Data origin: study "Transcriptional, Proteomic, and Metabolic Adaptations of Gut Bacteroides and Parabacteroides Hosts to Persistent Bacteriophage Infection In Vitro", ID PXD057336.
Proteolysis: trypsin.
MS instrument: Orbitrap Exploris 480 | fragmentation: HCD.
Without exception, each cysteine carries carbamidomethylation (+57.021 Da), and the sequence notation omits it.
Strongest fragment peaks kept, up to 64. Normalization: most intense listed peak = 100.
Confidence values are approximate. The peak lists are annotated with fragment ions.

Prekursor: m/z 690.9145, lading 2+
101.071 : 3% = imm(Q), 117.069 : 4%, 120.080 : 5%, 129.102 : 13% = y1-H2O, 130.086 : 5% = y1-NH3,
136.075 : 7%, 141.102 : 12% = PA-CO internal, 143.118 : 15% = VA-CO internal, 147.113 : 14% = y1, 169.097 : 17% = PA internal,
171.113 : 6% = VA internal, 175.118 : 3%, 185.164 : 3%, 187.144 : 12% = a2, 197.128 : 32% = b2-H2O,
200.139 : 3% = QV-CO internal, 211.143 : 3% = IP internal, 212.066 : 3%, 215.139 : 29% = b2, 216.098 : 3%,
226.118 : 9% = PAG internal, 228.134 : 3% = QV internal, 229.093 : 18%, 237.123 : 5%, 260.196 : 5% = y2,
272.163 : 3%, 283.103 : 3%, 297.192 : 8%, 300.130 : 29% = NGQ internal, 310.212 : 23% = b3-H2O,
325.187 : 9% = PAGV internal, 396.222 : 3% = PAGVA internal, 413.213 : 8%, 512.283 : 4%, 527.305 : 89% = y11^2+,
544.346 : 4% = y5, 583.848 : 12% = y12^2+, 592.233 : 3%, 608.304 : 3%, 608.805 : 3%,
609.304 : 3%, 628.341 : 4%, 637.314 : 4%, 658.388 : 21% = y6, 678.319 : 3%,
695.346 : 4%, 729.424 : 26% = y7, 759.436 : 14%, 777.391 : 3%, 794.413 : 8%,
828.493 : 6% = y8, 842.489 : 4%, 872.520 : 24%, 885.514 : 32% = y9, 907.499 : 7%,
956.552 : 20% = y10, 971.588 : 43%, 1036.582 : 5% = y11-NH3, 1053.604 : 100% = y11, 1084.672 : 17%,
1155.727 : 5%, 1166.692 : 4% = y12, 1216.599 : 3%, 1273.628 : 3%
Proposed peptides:
* ITIPAGVANGQVIK, 99%
Mods: none
Monoisotopic mass: 1379.8136 Da
Backbone bonds with an ion: 10 of 13
Residues the ladder does not order: I1-T2, G10-V12